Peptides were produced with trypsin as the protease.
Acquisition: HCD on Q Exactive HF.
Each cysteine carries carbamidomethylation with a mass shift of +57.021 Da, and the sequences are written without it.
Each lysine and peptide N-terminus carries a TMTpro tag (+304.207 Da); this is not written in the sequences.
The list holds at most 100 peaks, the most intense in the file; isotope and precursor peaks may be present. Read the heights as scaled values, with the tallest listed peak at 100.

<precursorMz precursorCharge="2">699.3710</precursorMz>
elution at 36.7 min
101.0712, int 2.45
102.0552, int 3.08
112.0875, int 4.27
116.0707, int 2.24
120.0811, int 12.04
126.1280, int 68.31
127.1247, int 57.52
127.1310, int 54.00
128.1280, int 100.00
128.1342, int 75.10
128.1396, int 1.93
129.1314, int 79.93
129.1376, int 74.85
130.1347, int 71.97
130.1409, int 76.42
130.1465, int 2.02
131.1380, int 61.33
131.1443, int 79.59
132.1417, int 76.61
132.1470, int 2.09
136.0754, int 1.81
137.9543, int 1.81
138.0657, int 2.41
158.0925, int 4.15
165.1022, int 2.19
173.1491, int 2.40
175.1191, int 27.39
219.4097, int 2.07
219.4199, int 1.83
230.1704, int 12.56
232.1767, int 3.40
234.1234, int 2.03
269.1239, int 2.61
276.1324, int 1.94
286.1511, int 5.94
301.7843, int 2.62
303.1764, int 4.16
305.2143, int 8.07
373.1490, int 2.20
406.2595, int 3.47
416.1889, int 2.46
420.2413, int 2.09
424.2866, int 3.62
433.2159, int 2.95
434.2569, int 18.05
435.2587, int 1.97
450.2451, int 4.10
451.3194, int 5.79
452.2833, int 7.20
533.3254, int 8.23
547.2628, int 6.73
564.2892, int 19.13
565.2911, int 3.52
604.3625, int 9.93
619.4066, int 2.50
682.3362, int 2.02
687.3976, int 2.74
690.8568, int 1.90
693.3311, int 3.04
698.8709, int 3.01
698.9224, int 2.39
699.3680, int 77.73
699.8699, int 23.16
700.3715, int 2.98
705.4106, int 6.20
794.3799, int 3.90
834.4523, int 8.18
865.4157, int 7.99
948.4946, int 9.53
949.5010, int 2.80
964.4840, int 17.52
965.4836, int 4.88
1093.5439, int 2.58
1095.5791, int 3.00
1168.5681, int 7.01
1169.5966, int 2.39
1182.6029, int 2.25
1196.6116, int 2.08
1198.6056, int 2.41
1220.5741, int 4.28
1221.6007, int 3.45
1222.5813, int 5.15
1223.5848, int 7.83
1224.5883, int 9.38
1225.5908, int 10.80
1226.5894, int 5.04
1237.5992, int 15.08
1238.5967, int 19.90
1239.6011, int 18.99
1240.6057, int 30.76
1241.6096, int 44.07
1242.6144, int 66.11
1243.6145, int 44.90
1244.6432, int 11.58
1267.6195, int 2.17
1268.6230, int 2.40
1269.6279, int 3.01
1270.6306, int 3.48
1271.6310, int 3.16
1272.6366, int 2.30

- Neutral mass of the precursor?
  From (m/z − 1.00728) × 2 we get 1396.727 Da.

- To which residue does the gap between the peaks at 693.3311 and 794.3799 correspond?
  The two peaks differ by 101.0488; this matches threonine (T), residue mass 101.0477.

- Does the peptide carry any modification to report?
  No modifications to list.

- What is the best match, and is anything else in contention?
  EVATENFQR (high)

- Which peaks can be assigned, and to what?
  101.0712 [imm(Q)], 102.0552 [imm(E)], 112.0875 [imm(R-NH3)], 120.0811 [imm(F)], 126.1280 [reporter ion], 127.1247 [reporter ion], 127.1310 [reporter ion], 128.1280 [reporter ion], 128.1342 [reporter ion], 128.1396 [reporter ion], 129.1314 [reporter ion], 129.1376 [reporter ion], 130.1347 [reporter ion], 130.1409 [reporter ion], 130.1465 [reporter ion], 131.1380 [reporter ion], 131.1443 [reporter ion], 132.1417 [reporter ion], 132.1470 [reporter ion], 158.0925 [y1-NH3], 175.1191 [y1], 286.1511 [y2-NH3], 303.1764 [y2], 305.2143 [intact tag], 406.2595 [a1], 433.2159 [y7^2+], 434.2569 [b1], 435.2587 [b1 M+1], 450.2451 [y3], 533.3254 [b2], 547.2628 [y4-NH3], 564.2892 [y4], 565.2911 [y4 M+1], 604.3625 [b3], 687.3976 [b4-H2O], 690.8568 [p-NH3^2+], 693.3311 [y5], 699.3680 [p^2+], 699.8699 [p^2+ M+1], 700.3715 [p^2+ M+2], 705.4106 [b4], 794.3799 [y6], 834.4523 [b5], 865.4157 [y7], 948.4946 [b6], 949.5010 [b6 M+1], 964.4840 [y8], 965.4836 [y8 M+1]

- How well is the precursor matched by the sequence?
  Error +0.2 ppm vs. calculated m/z 699.3708.